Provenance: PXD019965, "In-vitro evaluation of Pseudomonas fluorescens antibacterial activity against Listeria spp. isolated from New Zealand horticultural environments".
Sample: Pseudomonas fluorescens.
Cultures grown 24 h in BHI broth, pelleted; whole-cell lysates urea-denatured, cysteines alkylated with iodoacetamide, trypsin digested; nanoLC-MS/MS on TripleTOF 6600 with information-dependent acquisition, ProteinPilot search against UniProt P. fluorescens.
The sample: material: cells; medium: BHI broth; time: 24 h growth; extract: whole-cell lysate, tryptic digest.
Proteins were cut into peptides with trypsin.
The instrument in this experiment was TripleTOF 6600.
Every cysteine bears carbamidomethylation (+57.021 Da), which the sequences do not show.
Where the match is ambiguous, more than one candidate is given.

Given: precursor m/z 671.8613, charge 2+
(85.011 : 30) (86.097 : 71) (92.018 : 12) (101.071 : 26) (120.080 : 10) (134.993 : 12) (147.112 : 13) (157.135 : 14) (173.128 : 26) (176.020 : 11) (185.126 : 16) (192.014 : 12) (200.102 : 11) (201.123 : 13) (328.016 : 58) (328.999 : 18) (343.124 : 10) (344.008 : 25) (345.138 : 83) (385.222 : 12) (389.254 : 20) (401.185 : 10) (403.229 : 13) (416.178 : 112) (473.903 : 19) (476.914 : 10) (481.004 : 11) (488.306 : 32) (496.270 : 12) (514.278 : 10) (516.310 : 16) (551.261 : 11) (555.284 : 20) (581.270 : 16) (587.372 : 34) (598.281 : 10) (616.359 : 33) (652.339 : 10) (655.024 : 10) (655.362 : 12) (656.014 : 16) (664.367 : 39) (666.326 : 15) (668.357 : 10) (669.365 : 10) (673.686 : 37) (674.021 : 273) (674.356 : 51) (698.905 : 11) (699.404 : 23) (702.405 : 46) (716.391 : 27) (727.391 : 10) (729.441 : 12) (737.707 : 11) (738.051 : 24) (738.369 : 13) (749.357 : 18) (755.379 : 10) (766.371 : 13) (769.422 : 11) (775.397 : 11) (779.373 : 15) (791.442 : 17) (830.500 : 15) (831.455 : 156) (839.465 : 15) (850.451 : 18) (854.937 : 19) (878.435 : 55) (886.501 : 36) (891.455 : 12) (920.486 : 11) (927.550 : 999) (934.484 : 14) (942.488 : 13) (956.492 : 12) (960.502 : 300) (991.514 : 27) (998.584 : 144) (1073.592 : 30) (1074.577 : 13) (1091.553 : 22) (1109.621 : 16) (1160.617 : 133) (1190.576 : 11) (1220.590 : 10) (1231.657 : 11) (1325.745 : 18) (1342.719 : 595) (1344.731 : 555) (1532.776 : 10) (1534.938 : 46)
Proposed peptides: {"TDQAPTIDQLLK": "toss-up", "TDQAPTLDQLLK": "toss-up"}
Fragment annotation, taking the likeliest candidate: y(8) 927.550, parent 1342.719, y(9) 998.584, b(4) 416.178, b(3) 345.138, Imm-L/I 86.097, y(5) 616.359, Imm-Q 101.071, y(10)-NH3 1109.621, y(7) 830.500, y(1) 147.112, y(6) 729.441, PTIDQL internal 668.357